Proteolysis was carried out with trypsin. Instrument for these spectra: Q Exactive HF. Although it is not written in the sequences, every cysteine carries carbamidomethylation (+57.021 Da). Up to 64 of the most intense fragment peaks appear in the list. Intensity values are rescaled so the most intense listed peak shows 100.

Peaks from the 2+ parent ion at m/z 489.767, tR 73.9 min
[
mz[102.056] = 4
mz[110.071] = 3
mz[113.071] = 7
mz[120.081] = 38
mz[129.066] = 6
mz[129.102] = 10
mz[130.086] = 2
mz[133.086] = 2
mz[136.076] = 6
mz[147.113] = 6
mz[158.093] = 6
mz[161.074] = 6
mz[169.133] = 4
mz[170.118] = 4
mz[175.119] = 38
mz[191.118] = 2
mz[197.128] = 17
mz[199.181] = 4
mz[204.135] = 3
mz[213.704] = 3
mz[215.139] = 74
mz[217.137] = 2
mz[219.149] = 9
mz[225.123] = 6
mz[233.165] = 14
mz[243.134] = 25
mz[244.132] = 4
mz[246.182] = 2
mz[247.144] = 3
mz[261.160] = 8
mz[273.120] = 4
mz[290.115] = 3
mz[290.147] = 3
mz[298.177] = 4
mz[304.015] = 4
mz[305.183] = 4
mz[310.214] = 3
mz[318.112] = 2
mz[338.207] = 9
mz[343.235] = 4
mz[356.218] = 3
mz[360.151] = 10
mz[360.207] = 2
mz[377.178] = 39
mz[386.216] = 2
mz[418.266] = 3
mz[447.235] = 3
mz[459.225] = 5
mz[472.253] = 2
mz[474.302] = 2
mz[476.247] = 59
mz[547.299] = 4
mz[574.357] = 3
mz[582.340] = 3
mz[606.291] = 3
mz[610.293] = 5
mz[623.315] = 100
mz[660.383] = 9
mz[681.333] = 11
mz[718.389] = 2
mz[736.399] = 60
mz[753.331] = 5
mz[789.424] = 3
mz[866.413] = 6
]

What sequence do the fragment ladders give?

The 2+ precursor ion, m/z 489.767, has neutral mass 977.519 Da.

y ladder, read from the C-terminal end, beginning with water plus a proton (19.018):
y1 175.119: +156.101 = R
y2 290.147: +115.028 = D
y3 377.178: +87.031 = S
y4 476.247: +99.069 = V
y5 623.315: +147.068 = F
y6 736.399: +113.084 = L/I
From the last y ion up to MH+: 242.13 = a gap consistent with E + L/I, or K + N

b ions: N-terminus first, starting mass one proton (1.007):
b2 243.134: +242.127 = a gap consistent with E + L/I, or K + N
b3 356.218: +113.084 = L/I

From these steps alone: <gap 242.127>LFVSDR. L = Leu or Ile.

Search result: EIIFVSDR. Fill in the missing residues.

The gap of 242.127 is EI, calculated 242.127.
Whole peptide: calculated 977.518 Da, measured 977.519.

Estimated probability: 0.99
Ion assignments: y1 = 175.119, y2 = 290.147, y3 = 377.178, y4 = 476.247, y5 = 623.315, y6 = 736.399, b2 = 243.134, b3 = 356.218, y1-NH3 = 158.093, y2-NH3 = 273.120, y3-NH3 = 360.151, y5-NH3 = 606.291, y6-H2O = 718.389, b2-H2O = 225.123, b3-H2O = 338.207, a1 = 102.056, a2 = 215.139, FV-CO internal = 219.149, IF-CO internal = 233.165, FV internal = 247.144, IF internal = 261.160, Imm-F = 120.081